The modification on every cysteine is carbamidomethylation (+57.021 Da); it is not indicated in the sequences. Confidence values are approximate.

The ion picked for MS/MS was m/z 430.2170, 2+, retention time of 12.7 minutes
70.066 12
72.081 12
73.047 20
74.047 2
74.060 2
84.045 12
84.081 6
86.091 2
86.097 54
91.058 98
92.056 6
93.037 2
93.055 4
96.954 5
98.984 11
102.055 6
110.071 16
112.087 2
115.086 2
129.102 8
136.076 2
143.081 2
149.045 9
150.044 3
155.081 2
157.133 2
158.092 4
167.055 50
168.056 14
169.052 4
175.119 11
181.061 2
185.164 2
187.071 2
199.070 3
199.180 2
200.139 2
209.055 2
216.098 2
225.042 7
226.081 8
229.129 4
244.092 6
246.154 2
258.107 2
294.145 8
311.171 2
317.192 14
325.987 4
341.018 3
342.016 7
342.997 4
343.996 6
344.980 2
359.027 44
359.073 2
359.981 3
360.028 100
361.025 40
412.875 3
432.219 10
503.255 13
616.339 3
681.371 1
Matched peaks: 84.045 Imm-E-H2O, 86.097 Imm-L/I, 102.055 a1, 112.087 Imm-R-NH3, 158.092 y1-NH3, 175.119 y1, 216.098 a2, 226.081 b2-H2O, 229.129 y2-NH3, 244.092 b2, 246.154 y2, 317.192 y3, 432.219 y4, 503.255 y5, 616.339 y6
Best match: ENIADAAR [0.99]
Chemical formula: C34H58N12O14; Theoretical neutral mass: 858.4195 Da; Share of listed intensity explained: 22%; Backbone bonds with an ion: 6 of 7; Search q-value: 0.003; Residues the ladder does not order: E1-N2

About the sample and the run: Protease: trypsin. Precursor fragmentation: HCD.